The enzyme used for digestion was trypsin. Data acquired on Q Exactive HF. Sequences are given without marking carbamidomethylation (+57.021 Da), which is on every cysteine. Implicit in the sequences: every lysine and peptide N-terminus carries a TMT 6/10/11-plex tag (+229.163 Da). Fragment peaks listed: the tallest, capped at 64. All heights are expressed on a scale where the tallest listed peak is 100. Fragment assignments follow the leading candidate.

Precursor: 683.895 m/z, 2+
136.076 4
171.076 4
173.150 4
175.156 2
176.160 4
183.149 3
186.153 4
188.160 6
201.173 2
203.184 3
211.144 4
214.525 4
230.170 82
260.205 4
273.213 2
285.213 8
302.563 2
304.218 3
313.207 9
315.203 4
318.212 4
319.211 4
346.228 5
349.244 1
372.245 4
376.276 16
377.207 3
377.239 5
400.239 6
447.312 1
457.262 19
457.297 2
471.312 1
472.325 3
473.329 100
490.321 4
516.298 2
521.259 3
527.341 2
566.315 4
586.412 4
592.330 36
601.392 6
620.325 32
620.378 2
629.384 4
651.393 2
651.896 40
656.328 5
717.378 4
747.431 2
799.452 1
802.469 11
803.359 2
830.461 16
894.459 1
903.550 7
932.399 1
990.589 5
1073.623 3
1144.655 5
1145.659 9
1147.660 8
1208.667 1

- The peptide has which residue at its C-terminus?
  Lysine (K)

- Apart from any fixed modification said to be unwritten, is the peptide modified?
  Yes. To report: oxidation on M1.

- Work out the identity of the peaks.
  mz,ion
376.276,y1 +K
473.329,y2 +P
586.412,y3 +L
903.550,y6 +GYP
990.589,y7 +S
377.207,b1 +M[+15.9949]
521.259,b3 +SG
894.459,b6 +YPL
400.239,b2-CH4SO
457.262,b3-CH4SO
620.325,b4-CH4SO
717.378,b5-CH4SO
830.461,b6-CH4SO
651.896,parent-CH4SO(2+)
136.076,imm Y
230.170,cleaved tag

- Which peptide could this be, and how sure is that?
  M[+15.9949]SGYPLPK
Certainty: 99%
Could also be: none found

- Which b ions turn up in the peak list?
  b1, b3 and b6.

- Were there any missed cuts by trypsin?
  No.

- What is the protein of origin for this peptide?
  Titin (Ttn, A2ASS6), residues 1316 to 1323.

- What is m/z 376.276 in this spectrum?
  m/z 376.276 is labelled y1, which refers to the last residue (K), charge 1+.